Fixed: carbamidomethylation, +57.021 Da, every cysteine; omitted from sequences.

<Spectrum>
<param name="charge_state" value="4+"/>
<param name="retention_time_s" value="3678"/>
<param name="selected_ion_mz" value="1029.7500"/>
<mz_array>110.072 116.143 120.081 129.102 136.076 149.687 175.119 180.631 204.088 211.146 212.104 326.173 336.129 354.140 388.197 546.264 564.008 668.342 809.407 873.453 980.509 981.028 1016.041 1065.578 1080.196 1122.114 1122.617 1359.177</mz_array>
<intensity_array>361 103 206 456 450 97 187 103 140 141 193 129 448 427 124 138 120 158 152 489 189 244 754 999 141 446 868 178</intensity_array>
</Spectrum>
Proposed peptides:
  ESHPLAFECDTLDN[Deamidated]NEIVATIKFTVYTSSELQMRR: 25%
  ESHPLAFECDTLDNNEIVATIKFTVYTSSELQMRR isolated at M+1: 20%
  ESHPLAFECDTLDNN[Deamidated]EIVATIKFTVYTSSELQMRR: 15%
Neutral mass: 4114.971 Da
Peak assignments for the leading candidate: y1 = 175.119, y13^2 = 809.407, y14^2 = 873.453, y17^2 = 1016.041, y18^2 = 1065.578, y19^2 = 1122.114, b3 = 354.140, b3-H2O = 336.129, b5-H2O = 546.264, int. PL = 211.146, imm. H = 110.072, imm. F = 120.081, imm. Y = 136.076, y19^2+i = 1122.617

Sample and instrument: The sample was taken from Homo sapiens. Experimental condition: material: ejaculated spermatozoa. The proteins had been digested by trypsin. The fragments were produced by HCD.